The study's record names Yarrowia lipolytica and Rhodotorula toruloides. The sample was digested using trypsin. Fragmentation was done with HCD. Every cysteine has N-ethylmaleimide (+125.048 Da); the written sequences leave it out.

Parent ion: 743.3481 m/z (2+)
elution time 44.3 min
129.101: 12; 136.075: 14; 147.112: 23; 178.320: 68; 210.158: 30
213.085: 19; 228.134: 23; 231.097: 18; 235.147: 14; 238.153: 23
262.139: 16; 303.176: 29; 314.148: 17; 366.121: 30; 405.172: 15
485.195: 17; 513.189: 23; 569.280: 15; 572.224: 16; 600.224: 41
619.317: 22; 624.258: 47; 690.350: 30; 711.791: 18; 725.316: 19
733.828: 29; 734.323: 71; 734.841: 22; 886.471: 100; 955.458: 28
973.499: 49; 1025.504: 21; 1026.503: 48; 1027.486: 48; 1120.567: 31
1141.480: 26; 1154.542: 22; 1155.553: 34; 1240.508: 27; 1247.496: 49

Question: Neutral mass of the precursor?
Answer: Take the m/z, subtract 1.00728, multiply what remains by 2, and you get 1484.682 Da.

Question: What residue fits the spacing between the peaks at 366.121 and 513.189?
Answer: Observed 147.068, residue mass 147.068, matched to phenylalanine (F).

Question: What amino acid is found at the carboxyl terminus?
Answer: R, arginine.

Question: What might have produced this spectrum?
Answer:
#1 CHFSPVATTNQR - very high

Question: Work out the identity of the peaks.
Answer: 303.18 [y2] | 619.32 [y5] | 690.35 [y6] | 886.47 [y8] | 973.50 [y9] | 1120.57 [y10] | 366.12 [b2] | 513.19 [b3] | 600.22 [b4] | 485.20 [a3] | 572.22 [a4]

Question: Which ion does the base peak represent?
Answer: Peak at m/z 886.471, assigned y8: the last 8 residues (PVATTNQR), charge 1+.

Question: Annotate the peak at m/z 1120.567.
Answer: For m/z 1120.567, the assignment is y10: the last 10 residues (FSPVATTNQR), charge 1+.

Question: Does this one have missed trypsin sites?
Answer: No site was missed.

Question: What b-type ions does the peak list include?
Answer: b2, b3 and b4.